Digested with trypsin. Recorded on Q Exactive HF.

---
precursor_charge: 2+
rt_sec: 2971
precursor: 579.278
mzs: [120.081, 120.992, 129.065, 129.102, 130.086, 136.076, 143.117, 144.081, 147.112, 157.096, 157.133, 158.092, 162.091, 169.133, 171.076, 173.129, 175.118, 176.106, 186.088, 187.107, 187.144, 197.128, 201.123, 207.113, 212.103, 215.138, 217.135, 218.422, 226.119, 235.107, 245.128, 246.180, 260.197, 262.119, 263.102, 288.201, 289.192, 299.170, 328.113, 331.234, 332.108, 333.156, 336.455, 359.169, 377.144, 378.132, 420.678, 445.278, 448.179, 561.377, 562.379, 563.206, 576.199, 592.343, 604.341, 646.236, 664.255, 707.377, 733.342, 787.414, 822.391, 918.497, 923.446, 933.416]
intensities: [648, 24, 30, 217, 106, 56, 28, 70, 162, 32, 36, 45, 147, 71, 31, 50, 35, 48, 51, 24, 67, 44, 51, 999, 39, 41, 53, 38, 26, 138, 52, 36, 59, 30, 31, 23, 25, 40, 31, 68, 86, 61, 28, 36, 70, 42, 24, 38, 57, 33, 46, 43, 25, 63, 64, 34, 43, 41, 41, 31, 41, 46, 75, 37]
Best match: SFTDDFNALK - confident
PTMs: none; Theoretical neutral mass: 1156.5401 Da; Neutral mass: 1156.541 Da; Stretches of unproven order: S1-F2
Fragment matches:
  147.112 y1
  260.197 y2
  331.234 y3
  445.278 y4
  592.343 y5
  707.377 y6
  822.391 y7
  923.446 y8
  235.107 b2
  129.102 y1-18
  130.086 y1-17
  207.113 a2
  158.092 int NA-28
  186.088 int NA
  262.119 int FN
  263.102 int DF
  299.170 int NAL
  332.108 int TDD
  333.156 int FNA
  377.144 int DFN
  378.132 int DDF
  448.179 int DFNA
  120.081 imm. F